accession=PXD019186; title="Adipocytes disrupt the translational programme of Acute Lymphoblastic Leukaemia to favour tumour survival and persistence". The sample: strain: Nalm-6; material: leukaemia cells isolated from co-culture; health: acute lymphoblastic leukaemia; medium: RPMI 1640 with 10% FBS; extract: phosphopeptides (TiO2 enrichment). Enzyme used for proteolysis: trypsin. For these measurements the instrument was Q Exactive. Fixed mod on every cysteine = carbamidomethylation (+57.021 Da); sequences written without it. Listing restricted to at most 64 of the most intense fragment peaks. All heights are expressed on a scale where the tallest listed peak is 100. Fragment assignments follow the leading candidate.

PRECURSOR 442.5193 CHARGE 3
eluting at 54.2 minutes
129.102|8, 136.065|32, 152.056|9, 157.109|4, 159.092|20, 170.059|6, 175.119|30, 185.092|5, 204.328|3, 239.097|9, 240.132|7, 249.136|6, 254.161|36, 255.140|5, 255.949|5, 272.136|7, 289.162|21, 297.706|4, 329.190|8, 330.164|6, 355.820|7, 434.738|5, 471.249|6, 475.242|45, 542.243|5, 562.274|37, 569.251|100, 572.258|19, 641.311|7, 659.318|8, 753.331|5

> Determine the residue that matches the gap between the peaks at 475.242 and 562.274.
A residue mass of 87.032, that of serine (S), matches the observed gap of 87.032.

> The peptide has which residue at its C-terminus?
R, arginine.

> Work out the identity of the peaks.
175.119: y1 +R; 289.162: y2 +N; 475.242: y3 +W; 562.274: y4 +S; 330.164: y5++ +P; 254.161: b2 +RP; 157.109: y1-H2O; 272.136: y2-NH3; 641.311: y5-H2O; 569.251: b5-H3PO4; 753.331: b7-H3PO4; 185.092: int(PS); 159.092: imm(W)

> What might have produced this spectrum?
RPMS[Phospho]DPSWNR - firm, 99%

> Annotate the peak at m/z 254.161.
The peak at m/z 254.161 is b2: the first 2 residues (RP), charge 1+.

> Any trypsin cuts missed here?
None were missed.

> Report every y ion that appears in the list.
y1, y2, y3, y4 and y5.